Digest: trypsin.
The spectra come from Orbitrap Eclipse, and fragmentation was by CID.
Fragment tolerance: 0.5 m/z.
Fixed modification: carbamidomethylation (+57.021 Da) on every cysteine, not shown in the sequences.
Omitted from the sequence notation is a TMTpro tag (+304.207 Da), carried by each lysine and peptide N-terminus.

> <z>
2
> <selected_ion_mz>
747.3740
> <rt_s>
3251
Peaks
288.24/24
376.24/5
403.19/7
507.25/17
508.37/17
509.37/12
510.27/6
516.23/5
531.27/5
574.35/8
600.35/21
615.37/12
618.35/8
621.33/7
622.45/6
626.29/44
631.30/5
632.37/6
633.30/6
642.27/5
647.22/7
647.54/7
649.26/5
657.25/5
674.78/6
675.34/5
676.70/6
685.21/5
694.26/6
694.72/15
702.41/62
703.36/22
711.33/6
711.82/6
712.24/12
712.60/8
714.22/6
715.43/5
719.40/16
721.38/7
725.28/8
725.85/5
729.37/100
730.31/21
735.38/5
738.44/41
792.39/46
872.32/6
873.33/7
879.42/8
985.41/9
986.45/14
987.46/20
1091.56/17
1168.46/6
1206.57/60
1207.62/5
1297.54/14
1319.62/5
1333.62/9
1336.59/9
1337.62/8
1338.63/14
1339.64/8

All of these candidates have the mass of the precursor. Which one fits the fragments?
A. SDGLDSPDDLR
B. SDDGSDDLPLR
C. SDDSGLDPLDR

Option A: SDGLDSPDDLR.

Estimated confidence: secure, 99%
Peak assignments: y2+ at 288.24, y3+ at 403.19, y5+ at 615.37, y6+ at 702.41, y9+ at 987.46, b2+ at 507.25, b5+ at 792.39, b6+ at 879.42, b8+ at 1091.56, b9+ at 1206.57, b10+ at 1319.62, precursor-H2O++ at 738.44, y6+ 13C at 703.36, b9+ 13C at 1207.62